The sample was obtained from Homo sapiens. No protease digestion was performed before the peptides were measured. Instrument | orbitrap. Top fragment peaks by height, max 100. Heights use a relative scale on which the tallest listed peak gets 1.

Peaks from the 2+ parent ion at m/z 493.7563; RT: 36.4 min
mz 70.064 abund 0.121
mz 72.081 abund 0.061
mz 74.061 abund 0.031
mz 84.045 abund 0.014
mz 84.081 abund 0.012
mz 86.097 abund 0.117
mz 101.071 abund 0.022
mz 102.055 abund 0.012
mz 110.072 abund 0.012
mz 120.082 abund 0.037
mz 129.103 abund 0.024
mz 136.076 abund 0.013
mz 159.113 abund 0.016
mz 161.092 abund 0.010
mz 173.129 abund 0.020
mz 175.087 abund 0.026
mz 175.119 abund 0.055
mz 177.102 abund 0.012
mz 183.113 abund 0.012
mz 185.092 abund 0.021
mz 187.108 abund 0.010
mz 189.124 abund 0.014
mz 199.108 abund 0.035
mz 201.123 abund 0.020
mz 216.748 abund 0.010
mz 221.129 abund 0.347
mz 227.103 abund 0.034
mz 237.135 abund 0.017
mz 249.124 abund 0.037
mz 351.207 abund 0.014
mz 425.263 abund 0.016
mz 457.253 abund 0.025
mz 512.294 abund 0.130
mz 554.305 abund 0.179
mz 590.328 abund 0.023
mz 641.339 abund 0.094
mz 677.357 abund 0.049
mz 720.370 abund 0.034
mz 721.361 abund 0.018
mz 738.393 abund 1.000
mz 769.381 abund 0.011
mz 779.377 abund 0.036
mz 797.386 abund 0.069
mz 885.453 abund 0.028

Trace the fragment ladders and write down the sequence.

Precursor m/z 493.7563 at 2+ works out to 985.498 Da neutral mass.

Reading from the C-terminal end, the y series starts at water plus a proton (19.018):
y1 175.119: +156.101 = R
y3 425.263: +250.144 = perhaps H + L/I (order unknown)
y4 512.294: +87.031 = S
y5 641.339: +129.045 = E
y6 738.393: +97.054 = P
y7 885.453: +147.060 = F
MH+ - last y ion: 101.05 = T

Reading, N- to C-terminus: TFPES[gap 250.144]R (unresolved stretches are given as masses).

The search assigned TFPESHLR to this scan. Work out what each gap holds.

- HL: calculated 250.143, observed 250.144
The peptide's calculated mass is 985.498 Da.

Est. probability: 99%
Fragment assignments:
70.064	immonium P
74.061	a1
84.045	immonium E-H2O
86.097	immonium L/I
102.055	immonium E
110.072	immonium H
120.082	immonium F
175.119	y1
199.108	int. PE-CO
221.129	a2
227.103	int. PE
249.124	b2
425.263	y3
512.294	y4
641.339	y5
721.361	y6-NH3
738.393	y6
885.453	y7